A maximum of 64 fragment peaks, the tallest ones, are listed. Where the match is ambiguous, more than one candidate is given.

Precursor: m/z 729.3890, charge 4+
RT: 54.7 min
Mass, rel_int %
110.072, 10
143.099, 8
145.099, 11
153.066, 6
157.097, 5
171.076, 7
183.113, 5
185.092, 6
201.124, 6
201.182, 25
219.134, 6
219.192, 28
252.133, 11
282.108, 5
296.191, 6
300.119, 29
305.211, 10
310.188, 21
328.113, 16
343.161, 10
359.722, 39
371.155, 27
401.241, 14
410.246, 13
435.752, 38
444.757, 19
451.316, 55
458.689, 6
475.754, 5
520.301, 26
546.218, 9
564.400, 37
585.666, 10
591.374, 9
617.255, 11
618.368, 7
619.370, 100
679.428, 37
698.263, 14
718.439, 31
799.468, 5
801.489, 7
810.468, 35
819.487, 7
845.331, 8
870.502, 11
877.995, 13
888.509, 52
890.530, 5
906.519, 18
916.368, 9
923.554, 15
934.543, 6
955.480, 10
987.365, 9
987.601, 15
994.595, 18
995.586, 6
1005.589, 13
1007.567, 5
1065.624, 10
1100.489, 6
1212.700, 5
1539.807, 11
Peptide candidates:
1) [iTRAQ8plex]-GTGVVTSVPSDAPDDFAALMDLK[iTRAQ8plex] 99%
Mods: an iTRAQ 8-plex tag on the N-terminus and an iTRAQ 8-plex tag on K23 | Elemental formula: C114[13C]14H208N30[15N]2O42S | Mass error: +0.5 ppm | Matched intensity: 60% | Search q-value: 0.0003 | Protein match: leucine--tRNA ligase (C7M84_003615, A0A423TMN7) | Position in protein: 289-311 | Measured neutral mass: 2913.527 Da | Residues whose order the peaks leave open: G1-G3, P9-A12, P13-D15
Fragment annotation: 157.097 int. GV | 183.113 int. VT-H2O | 185.092 int. PS | 201.124 int. VT | 282.108 int. PSD-H2O | 300.119 int. PSD | 305.211 intact tag | 328.113 int. PDD | 371.155 int. PSDA | 451.316 y1 | 520.301 b3 | 546.218 int. PDDFA | 564.400 y2 | 591.374 a4 | 617.255 int. PDDFAA | 619.370 b4 | 679.428 y3 | 718.439 b5 | 810.468 y4 | 819.487 b6 | 888.509 b7-H2O | 906.519 b7 | 923.554 y5 | 955.480 y15 2+ | 994.595 y6 | 1005.589 b8 | 1065.624 y7 | 1212.700 y8 | 1539.807 y11

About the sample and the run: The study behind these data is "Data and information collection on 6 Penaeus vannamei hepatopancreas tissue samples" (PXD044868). The sample was taken from Penaeus vannamei. Sample conditions: material: hepatopancreas; treatment: white spot syndrome virus infection; time: 12 h post infection. enzyme=trypsin. The instrument was Q Exactive HF.